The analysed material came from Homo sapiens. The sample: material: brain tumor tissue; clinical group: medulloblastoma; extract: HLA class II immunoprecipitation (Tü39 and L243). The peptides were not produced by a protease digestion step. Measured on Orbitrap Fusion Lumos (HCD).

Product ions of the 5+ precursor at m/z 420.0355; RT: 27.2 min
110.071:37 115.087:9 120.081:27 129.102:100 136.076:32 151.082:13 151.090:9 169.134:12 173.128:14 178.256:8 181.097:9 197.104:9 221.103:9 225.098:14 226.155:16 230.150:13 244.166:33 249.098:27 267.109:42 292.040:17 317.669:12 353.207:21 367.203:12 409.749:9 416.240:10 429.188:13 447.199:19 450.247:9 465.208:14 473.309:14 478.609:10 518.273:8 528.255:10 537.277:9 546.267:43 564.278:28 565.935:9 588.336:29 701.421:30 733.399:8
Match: EHPTVVPSHKSPVLDTKPK
Estimated confidence: 0.90
Other contenders: n/a
PTMs: none | Molecular formula: C94H154N26O28 | Theoretical neutral mass: 2095.1426 Da | Matched intensity: 65% | Backbone bonds with an ion: 8 of 18 | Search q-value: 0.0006 | Protein match: Chloride channel CLIC-like protein 1 (CLCC1, Q96S66) | Protein's organism: Homo sapiens | Residues whose order the peaks leave open: E1-H2, P3-T4, P7-V13, T16-K17, P18-K19
Interpreted peaks: 244.17 = y2 | 473.31 = y4 | 588.34 = y5 | 701.42 = y6 | 478.61 = y13 3+ | 267.11 = b2 | 465.21 = b4 | 564.28 = b5 | 129.10 = y1-H2O | 226.16 = y2-H2O | 249.10 = b2-H2O | 447.20 = b4-H2O | 546.27 = b5-H2O | 197.10 = internal SH-CO | 225.10 = internal SH | 230.15 = internal TK | 450.25 = internal PSHK | 537.28 = internal PSHKS | 110.07 = immonium H